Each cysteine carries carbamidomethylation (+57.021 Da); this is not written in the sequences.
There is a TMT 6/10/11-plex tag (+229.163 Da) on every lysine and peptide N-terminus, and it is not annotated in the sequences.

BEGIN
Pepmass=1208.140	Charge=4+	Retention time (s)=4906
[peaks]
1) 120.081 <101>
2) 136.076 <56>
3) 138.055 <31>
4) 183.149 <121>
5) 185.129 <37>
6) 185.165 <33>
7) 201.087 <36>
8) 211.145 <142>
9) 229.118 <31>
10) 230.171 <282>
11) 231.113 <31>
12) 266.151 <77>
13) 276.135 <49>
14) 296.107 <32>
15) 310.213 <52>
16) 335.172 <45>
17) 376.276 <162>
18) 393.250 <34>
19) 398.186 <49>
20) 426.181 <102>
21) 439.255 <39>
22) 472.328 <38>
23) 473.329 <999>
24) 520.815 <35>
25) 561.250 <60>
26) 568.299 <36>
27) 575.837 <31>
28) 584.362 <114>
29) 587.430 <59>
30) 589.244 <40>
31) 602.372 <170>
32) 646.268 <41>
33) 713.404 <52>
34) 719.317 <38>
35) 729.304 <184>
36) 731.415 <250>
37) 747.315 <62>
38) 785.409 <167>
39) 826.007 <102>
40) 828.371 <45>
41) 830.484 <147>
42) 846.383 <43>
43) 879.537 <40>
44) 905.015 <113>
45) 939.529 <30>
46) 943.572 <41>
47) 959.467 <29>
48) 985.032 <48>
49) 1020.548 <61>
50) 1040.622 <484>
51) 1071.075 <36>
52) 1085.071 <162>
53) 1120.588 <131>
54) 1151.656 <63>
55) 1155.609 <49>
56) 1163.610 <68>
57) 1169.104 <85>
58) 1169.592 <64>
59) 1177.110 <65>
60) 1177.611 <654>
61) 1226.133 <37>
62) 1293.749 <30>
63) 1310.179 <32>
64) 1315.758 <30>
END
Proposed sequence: KYEATLEKCCAEANPPACYGTVLAEFQPLVEEPK
Posterior probability: 90%
Mods: only the fixed ones
Chemical formula: C204[13C]16H346N46[15N]4O64S3
Theoretical neutral mass: 4828.4937 Da
Matched intensity: 61%
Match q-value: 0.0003
Source protein: Albumin (Alb, P07724)
Species: Mus musculus
Observed mass: 4828.531 Da
Annotated peaks: 120.081 = immonium F | 136.076 = immonium Y | 183.149 = int PL-CO | 185.129 = int LA | 201.087 = int EA | 211.145 = int PL | 229.118 = int VE | 230.171 = tag ion | 266.151 = int PPA | 276.135 = int FQ | 310.213 = int PLV | 376.276 = y1 | 426.181 = int PPAC | 439.255 = int PLVE | 473.329 = y2 | 520.815 = y7++ | 568.299 = int PLVEE | 575.837 = y8-H2O++ | 584.362 = y3-H2O | 587.430 = b1 | 589.244 = int PPACY | 602.372 = y3 | 646.268 = int PPACYG | 713.404 = y4-H2O | 731.415 = y4 | 826.007 = b8++ | 830.484 = y5 | 879.537 = b3 | 943.572 = y6 | 1040.622 = y7 | 1151.656 = y8-NH3 | 1293.749 = b7 | 1315.758 = y9

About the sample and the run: Sample from Mus musculus. Sample details: material: skeletal muscle. Cleaved with trypsin. Instrument = Q Exactive HF.